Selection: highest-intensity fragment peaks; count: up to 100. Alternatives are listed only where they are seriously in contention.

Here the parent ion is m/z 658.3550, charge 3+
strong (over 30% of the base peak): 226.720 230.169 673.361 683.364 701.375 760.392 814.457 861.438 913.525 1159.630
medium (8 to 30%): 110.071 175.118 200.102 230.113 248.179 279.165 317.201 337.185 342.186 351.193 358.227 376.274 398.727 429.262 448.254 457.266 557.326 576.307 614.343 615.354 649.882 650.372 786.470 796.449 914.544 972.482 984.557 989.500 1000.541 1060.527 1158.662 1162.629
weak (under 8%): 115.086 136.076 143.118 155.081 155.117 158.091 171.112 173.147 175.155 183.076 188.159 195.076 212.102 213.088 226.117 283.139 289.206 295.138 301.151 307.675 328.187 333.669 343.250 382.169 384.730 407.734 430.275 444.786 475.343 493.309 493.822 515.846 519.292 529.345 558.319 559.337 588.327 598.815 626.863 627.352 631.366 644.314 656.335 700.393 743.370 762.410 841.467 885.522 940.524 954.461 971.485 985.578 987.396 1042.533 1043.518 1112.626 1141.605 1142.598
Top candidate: [+229.1629]-QAQGSIVAQTSPGASSVR (confident, 99%)
Molecular formula: C79[13C]4H142N25[15N]O29; Explained intensity: 64%; Backbone bonds with an ion: 15 of 17; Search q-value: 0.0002; Residues the ladder does not order: S15-V17
Annotation: y1 (175.118) | y4 (448.254) | y5 (519.292) | y6 (576.307) | y7 (673.361) | y7(2+) (337.185) | y8 (760.392) | y9 (861.438) | y10 (989.500) | y11 (1060.527) | b1 (358.227) | b2 (429.262) | b3 (557.326) | b4 (614.343) | b5 (701.375) | b6 (814.457) | b7 (913.525) | b8 (984.557) | b9 (1112.626) | y1-NH3 (158.091) | y7-NH3 (656.335) | y8-NH3 (743.370) | y10-H2O (971.485) | y10-NH3 (972.482) | y11-H2O (1042.533) | y11-NH3 (1043.518) | y12-H2O (1141.605) | b5-H2O (683.364) | b6-H2O (796.449) | a6 (786.470) | a7 (885.522) | internal-VA-CO (143.118) | internal-PG (155.081) | internal-VA (171.112) | internal-AQ (200.102) | internal-QT-H2O (212.102) | internal-PGA (226.117) | internal-QT (230.113) | internal-AQT-H2O (283.139) | internal-AQT (301.151) | whole tag (230.169) | b4 isotope (615.354) | y12-H2O isotope (1142.598)

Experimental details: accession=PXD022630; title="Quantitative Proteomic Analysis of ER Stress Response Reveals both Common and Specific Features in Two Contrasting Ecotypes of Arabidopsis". Biological source: Arabidopsis thaliana. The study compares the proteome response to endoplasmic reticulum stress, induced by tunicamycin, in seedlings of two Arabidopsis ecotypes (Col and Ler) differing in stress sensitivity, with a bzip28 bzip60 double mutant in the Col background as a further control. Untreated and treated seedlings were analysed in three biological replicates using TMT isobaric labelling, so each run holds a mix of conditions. The digestion used trypsin. Precursors were fragmented using HCD; instrument: Q Exactive.